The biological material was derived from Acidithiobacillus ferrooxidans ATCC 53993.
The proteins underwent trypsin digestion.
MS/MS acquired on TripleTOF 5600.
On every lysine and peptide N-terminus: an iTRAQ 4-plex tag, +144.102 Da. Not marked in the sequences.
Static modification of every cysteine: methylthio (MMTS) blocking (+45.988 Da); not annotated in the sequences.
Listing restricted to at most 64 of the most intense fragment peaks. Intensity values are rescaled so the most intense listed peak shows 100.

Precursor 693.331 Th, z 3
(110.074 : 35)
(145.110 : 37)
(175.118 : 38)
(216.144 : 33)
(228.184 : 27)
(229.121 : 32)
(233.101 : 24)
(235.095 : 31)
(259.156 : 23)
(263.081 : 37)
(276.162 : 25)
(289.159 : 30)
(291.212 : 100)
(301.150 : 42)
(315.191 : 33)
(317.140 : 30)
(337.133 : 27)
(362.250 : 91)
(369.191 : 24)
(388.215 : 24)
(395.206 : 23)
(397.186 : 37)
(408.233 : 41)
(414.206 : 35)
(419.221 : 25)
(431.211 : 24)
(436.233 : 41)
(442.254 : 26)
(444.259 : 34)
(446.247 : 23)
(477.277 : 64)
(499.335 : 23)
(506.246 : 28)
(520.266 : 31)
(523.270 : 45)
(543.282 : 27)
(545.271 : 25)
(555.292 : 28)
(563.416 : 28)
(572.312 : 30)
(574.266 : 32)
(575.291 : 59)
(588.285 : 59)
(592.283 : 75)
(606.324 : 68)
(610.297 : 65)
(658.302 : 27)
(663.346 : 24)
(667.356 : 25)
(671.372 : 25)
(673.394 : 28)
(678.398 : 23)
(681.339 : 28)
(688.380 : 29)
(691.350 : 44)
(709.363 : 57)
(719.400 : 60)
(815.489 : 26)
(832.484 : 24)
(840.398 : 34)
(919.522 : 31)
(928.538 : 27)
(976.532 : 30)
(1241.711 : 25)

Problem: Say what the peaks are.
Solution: 291.212 = y1; 362.250 = y2; 477.277 = y3; 606.324 = y4; 719.400 = y5; 832.484 = y6; 919.522 = y7; 976.532 = y8; 289.159 = b2; 436.233 = b3; 523.270 = b4; 610.297 = b5; 709.363 = b6; 840.398 = b7; 592.283 = b5-H2O; 691.350 = b6-H2O; 408.233 = a3; 145.110 = cleaved tag

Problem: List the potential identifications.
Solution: SGFSSVMM[Oxidation]DGSLLEDAK
Chance of being right: 95%